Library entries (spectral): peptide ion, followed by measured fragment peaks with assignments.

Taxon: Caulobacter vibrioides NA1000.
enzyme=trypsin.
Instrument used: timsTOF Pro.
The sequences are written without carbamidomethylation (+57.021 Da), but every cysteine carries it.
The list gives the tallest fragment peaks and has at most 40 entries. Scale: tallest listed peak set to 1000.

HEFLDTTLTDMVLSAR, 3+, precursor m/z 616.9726
267.107	274 = b2
298.172	122
312.158	133
344.193	127
346.143	110 = int DMV
372.211	102
391.187	120
396.164	137 = b3-H2O
410.245	119
416.185	156
446.269	1000 = y4
476.725	102
479.232	102 = b8²⁺
521.265	124
527.259	313 = b4
528.269	253
545.342	685 = y5
570.648	196
578.772	179
580.214	108
618.828	138
642.291	334 = b5
644.291	154
676.384	478 = y6
678.348	109
696.429	105
725.328	140 = b6-H2O
743.339	334 = b6
767.410	109
771.424	200
791.403	423 = y7
795.543	127
808.365	559
826.348	135
826.374	583 = b7-H2O
844.383	606 = b7
892.456	983 = y8
1005.552	120 = y9
1173.525	130 = b10
1430.674	184
Chance of being right: 90%

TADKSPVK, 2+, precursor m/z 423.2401
279.688	577 = y5²⁺
292.918	431
326.642	453
344.234	365
367.888	540
369.195	409
369.847	350
369.883	212
426.199	190
430.289	372
430.408	423
464.031	255
503.253	1000 = b5
557.295	387
558.369	518 = y5
655.343	248
655.379	234 = y6-H2O
673.379	387
744.419	621
Chance of being right: 99%

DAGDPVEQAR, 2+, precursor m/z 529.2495
226.081	12 = b3-H2O
244.093	38 = b3
294.506	15
324.083	13
326.113	15
327.172	13
339.689	14
359.118	85 = b4
359.129	23
374.217	52 = y3
388.096	13
390.689	15
398.645	13
399.110	20
413.166	13
428.130	17
429.747	16
436.143	15
439.563	17
454.228	39 = int PVEQ
503.254	180 = y4
503.642	14
511.155	14
513.710	15
520.249	23 = prec-H2O²⁺
526.266	13
541.200	13
552.174	13
579.117	13
602.323	179 = y5
607.297	13
644.310	15
666.283	18 = b7-H2O
683.355	20
697.353	15
699.378	1000 = y6
700.352	21
814.401	44 = y7
871.434	71 = y8
953.445	14
Chance of being right: 99%

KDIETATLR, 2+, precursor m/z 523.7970
244.129	19 = b2
252.106	14
288.201	15 = y2
312.196	17
339.192	18
355.163	14
357.215	33 = b3
372.225	15 = y3-NH3
389.251	13 = y3
460.288	40 = y4
466.727	24
476.249	19
486.251	13 = b4
514.785	86 = prec-H2O²⁺
517.308	12
561.336	146 = y5
569.296	13 = b5-H2O
589.328	30
654.247	16
666.338	14
672.362	13 = y6-H2O
672.374	19
690.378	263 = y6
717.383	19
788.428	36
795.388	20
801.317	14
803.461	243 = y7
874.470	13
885.481	61
900.480	28 = y8-H2O
918.489	342 = y8
928.477	22
932.451	21
1011.547	16
1012.438	17
1028.558	177
1029.464	66
1046.489	71
1046.583	1000 = prec
Chance of being right: 99%